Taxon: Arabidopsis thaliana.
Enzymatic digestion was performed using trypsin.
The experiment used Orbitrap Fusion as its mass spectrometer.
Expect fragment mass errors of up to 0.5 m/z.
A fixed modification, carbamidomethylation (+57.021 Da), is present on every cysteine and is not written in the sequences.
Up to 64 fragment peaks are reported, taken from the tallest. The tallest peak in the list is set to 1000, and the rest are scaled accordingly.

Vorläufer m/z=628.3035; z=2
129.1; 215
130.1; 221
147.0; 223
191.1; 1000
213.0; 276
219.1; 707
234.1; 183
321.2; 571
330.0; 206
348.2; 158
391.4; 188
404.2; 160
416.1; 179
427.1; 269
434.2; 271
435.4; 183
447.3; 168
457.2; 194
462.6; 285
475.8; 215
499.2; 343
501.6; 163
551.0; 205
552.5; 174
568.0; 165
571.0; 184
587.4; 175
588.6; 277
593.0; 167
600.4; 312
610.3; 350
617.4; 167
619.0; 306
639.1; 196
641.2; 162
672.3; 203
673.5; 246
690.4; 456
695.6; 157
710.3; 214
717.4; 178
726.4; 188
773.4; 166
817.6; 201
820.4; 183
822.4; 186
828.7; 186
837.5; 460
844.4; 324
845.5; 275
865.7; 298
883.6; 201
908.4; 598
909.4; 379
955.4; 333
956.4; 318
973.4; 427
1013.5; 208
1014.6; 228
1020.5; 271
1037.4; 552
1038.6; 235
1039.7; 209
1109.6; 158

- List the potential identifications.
  AFEAM[Oxidation]QQLSSK
Reliability: high
Alternatives: -

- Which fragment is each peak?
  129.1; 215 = y1-H2O
130.1; 221 = y1-NH3
147.0; 223 = y1
191.1; 1000 = a2
213.0; 276 = ?
219.1; 707 = b2
234.1; 183 = y2
321.2; 571 = y3
330.0; 206 = ?
348.2; 158 = b3
391.4; 188 = ?
404.2; 160 = ?
416.1; 179 = ?
427.1; 269 = ?
434.2; 271 = y4
435.4; 183 = ?
447.3; 168 = ?
457.2; 194 = ?
462.6; 285 = ?
475.8; 215 = ?
499.2; 343 = ?
501.6; 163 = ?
551.0; 205 = ?
552.5; 174 = ?
568.0; 165 = ?
571.0; 184 = ?
587.4; 175 = ?
588.6; 277 = ?
593.0; 167 = y10 2+
600.4; 312 = ?
610.3; 350 = ?
617.4; 167 = ?
619.0; 306 = precursor-H2O 2+
639.1; 196 = ?
641.2; 162 = ?
672.3; 203 = ?
673.5; 246 = ?
690.4; 456 = y6
695.6; 157 = ?
710.3; 214 = ?
717.4; 178 = ?
726.4; 188 = ?
773.4; 166 = ?
817.6; 201 = ?
820.4; 183 = ?
822.4; 186 = b7
828.7; 186 = ?
837.5; 460 = y7
844.4; 324 = ?
845.5; 275 = ?
865.7; 298 = ?
883.6; 201 = ?
908.4; 598 = y8
909.4; 379 = y8 isotope
955.4; 333 = ?
956.4; 318 = ?
973.4; 427 = ?
1013.5; 208 = ?
1014.6; 228 = ?
1020.5; 271 = y9-NH3
1037.4; 552 = y9
1038.6; 235 = y9 isotope
1039.7; 209 = ?
1109.6; 158 = b10